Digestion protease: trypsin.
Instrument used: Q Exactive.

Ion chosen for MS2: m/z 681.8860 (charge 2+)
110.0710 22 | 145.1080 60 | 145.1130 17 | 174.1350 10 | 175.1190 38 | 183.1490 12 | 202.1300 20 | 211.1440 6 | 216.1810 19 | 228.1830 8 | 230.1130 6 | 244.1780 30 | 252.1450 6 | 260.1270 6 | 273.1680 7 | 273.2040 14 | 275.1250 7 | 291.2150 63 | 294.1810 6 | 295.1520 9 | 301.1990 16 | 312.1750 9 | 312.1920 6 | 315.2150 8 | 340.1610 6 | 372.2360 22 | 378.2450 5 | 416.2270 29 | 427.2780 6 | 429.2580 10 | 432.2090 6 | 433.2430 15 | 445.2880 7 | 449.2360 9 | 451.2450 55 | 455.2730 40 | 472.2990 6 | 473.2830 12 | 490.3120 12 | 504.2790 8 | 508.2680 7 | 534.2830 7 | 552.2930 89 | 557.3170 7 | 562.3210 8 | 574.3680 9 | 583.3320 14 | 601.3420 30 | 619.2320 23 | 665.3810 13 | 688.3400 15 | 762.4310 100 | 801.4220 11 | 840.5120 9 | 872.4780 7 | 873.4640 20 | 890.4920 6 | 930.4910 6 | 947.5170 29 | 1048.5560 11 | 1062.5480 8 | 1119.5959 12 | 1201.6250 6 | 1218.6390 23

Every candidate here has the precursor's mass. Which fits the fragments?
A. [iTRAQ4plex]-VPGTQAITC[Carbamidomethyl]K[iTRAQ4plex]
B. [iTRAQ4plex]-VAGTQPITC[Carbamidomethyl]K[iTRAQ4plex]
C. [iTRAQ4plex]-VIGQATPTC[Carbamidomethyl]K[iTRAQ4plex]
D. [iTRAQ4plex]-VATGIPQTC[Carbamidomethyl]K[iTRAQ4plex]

Candidate B: [iTRAQ4plex]-VAGTQPITC[Carbamidomethyl]K[iTRAQ4plex]. The b and y ion matches total 6 for A, 13 for B, 5 for C and 10 for D.

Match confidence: 99%
Fragment matches: 762.4310 is y5, 552.2930 is y3, 291.2150 is y1, 145.1080 is tag ion, 451.2450 is y2, 455.2730 is b4-H2O, 244.1780 is b1, 601.3420 is b5, 372.2360 is b3, 873.4640 is y6-NH3, 216.1810 is a1, 583.3320 is b5-H2O, 273.2040 is y1-H2O, 665.3810 is y4, 1119.5959 is y9, 473.2830 is b4, 183.1490 is int PI-CO, 1048.5560 is y8, 315.2150 is b2, 872.4780 is y6-H2O, 445.2880 is a4, 534.2830 is y3-H2O, 890.4920 is y6, 211.1440 is int PI, 312.1920 is int PIT, 294.1810 is int PIT-H2O, 230.1130 is int TQ